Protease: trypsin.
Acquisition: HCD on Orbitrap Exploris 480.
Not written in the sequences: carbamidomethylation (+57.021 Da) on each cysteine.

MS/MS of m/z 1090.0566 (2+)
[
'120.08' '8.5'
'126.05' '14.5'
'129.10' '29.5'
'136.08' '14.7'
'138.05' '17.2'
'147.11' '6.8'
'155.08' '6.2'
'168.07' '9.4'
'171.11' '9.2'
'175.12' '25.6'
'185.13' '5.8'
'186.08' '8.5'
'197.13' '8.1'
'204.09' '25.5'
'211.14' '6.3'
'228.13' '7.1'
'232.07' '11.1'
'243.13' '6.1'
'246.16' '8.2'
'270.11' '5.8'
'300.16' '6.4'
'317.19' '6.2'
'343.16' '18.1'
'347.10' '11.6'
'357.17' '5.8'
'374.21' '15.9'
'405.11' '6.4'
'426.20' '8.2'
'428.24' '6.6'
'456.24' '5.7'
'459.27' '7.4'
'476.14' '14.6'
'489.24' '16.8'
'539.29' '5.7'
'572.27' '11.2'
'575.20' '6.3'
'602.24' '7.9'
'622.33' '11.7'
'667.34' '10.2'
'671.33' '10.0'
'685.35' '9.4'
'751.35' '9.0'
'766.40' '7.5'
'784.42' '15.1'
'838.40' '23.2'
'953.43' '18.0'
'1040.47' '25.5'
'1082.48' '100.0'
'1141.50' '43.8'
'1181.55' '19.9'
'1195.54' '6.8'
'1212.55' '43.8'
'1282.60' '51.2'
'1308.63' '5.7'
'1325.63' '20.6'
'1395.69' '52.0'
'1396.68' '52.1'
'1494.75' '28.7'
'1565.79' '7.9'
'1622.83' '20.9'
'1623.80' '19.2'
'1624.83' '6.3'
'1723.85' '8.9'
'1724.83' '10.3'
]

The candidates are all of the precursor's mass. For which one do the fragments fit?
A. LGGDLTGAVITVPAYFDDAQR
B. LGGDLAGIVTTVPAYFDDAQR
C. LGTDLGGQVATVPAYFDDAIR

A. Count of matched b and y ions: 18 for A, 12 for B and 4 for C.

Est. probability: 0.99
Fragment matches:
  175.12 y1
  374.21 y3
  489.24 y4
  751.35 y6
  1082.48 y9
  1181.55 y10
  1282.60 y11
  1395.69 y12
  1494.75 y13
  1565.79 y14
  1622.83 y15
  1723.85 y16
  171.11 b2
  228.13 b3
  343.16 b4
  456.24 b5
  685.35 b8
  784.42 b9
  539.29 b6-H2O
  667.34 b8-H2O
  766.40 b9-H2O
  197.13 internal-VP
  120.08 imm(F)
  136.08 imm(Y)